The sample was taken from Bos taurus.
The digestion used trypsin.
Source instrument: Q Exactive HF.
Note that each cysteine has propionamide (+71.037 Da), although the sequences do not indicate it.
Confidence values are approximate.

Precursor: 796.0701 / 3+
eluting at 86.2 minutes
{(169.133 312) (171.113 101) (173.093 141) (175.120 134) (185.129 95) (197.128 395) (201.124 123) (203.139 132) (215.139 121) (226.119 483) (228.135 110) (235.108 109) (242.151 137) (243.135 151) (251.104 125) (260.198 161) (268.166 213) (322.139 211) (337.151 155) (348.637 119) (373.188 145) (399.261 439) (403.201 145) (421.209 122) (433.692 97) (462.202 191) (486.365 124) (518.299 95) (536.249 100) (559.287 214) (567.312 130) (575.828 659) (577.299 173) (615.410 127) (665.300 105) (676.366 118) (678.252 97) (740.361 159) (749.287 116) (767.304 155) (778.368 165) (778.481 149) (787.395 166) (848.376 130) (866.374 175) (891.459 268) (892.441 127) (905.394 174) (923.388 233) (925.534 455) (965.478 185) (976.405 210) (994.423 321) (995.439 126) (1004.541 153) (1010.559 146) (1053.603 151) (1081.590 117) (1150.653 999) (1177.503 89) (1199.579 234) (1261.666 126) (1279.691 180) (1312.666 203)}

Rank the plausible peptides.
TADGGFM(ox)AVGAIEPQFYELLIK 99%

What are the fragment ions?
171.113 (AV internal), 173.093 (b2), 185.129 (AI internal), 215.139 (IE-CO internal), 226.119 (PQ internal), 228.135 (AVG internal), 242.151 (GAI internal), 243.135 (IE internal), 260.198 (y2), 373.188 (PQF internal), 486.365 (y4), 518.299 (y8-H2O²⁺), 536.249 (PQFY internal), 567.312 (y9-NH3²⁺), 575.828 (y9²⁺), 615.410 (y5), 678.252 (b7-H2O), 749.287 (b8-H2O), 767.304 (b8), 778.481 (y6), 848.376 (b9-H2O), 866.374 (b9), 905.394 (b10-H2O), 923.388 (b10), 925.534 (y7), 976.405 (b11-H2O), 994.423 (b11), 1053.603 (y8), 1150.653 (y9), 1261.666 (y10-H2O), 1279.691 (y10)

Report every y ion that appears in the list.
y2, y4, y5, y6, y7, y8, y9 and y10.

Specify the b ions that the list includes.
b2, b8, b9, b10 and b11.

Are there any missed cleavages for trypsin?
Missed cleavages: none.